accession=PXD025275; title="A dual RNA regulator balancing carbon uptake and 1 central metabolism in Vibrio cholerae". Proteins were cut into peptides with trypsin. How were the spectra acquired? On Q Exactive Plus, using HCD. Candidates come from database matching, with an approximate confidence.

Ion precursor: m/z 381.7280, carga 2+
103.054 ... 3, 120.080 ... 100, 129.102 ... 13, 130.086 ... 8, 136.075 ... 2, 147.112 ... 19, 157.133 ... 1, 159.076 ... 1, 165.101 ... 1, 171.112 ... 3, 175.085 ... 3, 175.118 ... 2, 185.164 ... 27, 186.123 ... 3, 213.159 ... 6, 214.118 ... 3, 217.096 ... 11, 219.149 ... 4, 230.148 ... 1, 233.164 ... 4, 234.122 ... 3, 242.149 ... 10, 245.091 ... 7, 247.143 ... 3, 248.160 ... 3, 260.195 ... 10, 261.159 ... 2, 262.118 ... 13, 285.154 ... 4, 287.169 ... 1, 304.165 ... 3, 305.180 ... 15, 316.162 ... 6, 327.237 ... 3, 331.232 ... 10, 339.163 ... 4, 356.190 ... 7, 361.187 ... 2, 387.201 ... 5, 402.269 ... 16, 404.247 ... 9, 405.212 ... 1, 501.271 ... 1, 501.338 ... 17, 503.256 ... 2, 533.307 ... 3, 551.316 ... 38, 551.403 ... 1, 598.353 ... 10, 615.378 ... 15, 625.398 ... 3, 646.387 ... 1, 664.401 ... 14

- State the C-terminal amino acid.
  K, that is, lysine.

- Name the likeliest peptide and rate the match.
  FNVAALK (confidence 0.99)

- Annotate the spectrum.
  147.11 is y1, 260.20 is y2, 331.23 is y3, 402.27 is y4, 501.34 is y5, 615.38 is y6, 262.12 is b2, 361.19 is b3, 503.26 is b5, 129.10 is y1-H2O, 130.09 is y1-NH3, 598.35 is y6-NH3, 245.09 is b2-NH3, 234.12 is a2, 171.11 is internal-VA, 186.12 is internal-NV-CO, 214.12 is internal-NV, 242.15 is internal-VAA, 285.15 is internal-NVA, 356.19 is internal-NVAA, 120.08 is imm. F

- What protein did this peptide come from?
  Esterase/lipase YbfF, putative (VC_2097, Q9KQA3), residues 174 to 180.